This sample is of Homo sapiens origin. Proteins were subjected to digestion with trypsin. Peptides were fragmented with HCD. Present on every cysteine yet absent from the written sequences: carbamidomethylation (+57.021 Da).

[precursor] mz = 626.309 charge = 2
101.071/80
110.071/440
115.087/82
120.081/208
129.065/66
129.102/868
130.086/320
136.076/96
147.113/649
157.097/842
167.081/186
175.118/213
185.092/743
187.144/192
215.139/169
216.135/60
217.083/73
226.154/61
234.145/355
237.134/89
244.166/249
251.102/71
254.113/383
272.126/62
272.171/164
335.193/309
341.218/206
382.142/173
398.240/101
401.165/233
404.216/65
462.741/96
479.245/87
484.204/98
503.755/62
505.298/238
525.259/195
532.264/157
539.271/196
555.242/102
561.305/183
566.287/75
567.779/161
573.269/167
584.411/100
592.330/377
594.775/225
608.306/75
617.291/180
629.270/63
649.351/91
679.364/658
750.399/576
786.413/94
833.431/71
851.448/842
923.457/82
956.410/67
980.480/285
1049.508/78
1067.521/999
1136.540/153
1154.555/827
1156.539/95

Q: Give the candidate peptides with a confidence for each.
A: PSSETASSGLTSK [0.99]

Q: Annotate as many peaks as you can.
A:
147.113: y1 +K
234.145: y2 +S
335.193: y3 +T
505.298: y5 +GL
592.330: y6 +S
679.364: y7 +S
750.399: y8 +A
851.448: y9 +T
1067.521: y11 +SE
1154.555: y12 +S
185.092: b2 +PS
272.126: b3 +S
401.165: b4 +E
129.102: y1-H2O
130.086: y1-NH3
216.135: y2-H2O
833.431: y9-H2O
1049.508: y11-H2O
525.259: y11-H2O++
1136.540: y12-H2O
167.081: b2-H2O
254.113: b3-H2O
484.204: b5-H2O
555.242: b6-H2O
157.097: a2
187.144: int. LT-CO
215.139: int. LT
217.083: int. SE

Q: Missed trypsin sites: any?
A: None were missed.

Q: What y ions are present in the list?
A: y1, y2, y3, y5, y6, y7, y8, y9, y11 and y12.